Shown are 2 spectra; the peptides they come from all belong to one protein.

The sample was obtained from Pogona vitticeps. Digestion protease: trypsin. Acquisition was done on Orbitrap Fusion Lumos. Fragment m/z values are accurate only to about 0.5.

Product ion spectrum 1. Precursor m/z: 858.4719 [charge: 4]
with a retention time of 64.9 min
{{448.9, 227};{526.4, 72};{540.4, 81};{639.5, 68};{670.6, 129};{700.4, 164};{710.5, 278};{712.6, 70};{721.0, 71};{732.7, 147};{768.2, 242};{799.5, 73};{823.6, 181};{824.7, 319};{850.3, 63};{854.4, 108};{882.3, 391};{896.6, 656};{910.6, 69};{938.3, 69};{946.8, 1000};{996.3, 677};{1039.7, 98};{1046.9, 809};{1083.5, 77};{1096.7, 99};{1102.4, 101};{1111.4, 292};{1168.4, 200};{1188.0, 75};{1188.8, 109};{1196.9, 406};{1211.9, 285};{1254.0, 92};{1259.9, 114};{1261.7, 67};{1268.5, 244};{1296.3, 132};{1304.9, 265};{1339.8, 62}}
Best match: AIAKGVGIISEGNETVEDIAARLNIPVSQVNPR [99%]
Identified fragments: 448.9 y8++, 540.4 b6, 670.6 b14++, 700.4 y6, 710.5 b8, 721.0 b15++, 732.7 y13++ or b22+++, 768.2 y14++, 799.5 y7, 823.6 b9, 824.7 y15++, 854.4 prec-H2O++++, 882.3 y16++, 896.6 y8, 910.6 b10, 946.8 y17++, 996.3 y18++, 1039.7 b11, 1046.9 y19++, 1096.7 b12, 1111.4 y20++, 1168.4 y21++, 1196.9 y22++, 1211.9 b24++, 1268.5 b25++, 1304.9 y24++, 1339.8 b14

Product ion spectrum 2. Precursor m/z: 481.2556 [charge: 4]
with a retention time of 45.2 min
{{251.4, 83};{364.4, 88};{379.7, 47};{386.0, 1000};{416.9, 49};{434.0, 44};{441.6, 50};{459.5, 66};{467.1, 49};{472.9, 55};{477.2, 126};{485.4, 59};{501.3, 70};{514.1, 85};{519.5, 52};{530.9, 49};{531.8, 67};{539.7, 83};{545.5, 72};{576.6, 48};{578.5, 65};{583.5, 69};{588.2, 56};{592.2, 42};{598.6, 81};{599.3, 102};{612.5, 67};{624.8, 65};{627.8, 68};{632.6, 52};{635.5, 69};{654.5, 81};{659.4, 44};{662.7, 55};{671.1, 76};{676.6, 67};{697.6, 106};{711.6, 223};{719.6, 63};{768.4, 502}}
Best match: GGDRVPADLRIISAHGC[Carbamidomethyl]K [99%]
Identified fragments: 251.4 y4++, 364.4 y3, 386.0 y10+++ or b4, 477.2 prec-H2O++++, 485.4 b5, 501.3 y4, 519.5 b10++, 539.7 b16+++, 632.6 b12++, 659.4 y6, 671.1 y12++, 711.6 b14++, 719.6 y13++, 768.4 b8

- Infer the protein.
  Sodium/potassium-transporting ATPase subunit alpha (ATP1A3, A0ABM5ETC5).

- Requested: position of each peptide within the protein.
  GGDRVPADLRIISAHGCK (199-216), AIAKGVGIISEGNETVEDIAARLNIPVSQVNPR (630-662).

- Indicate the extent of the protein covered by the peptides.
  51 out of 1027 residues (5%).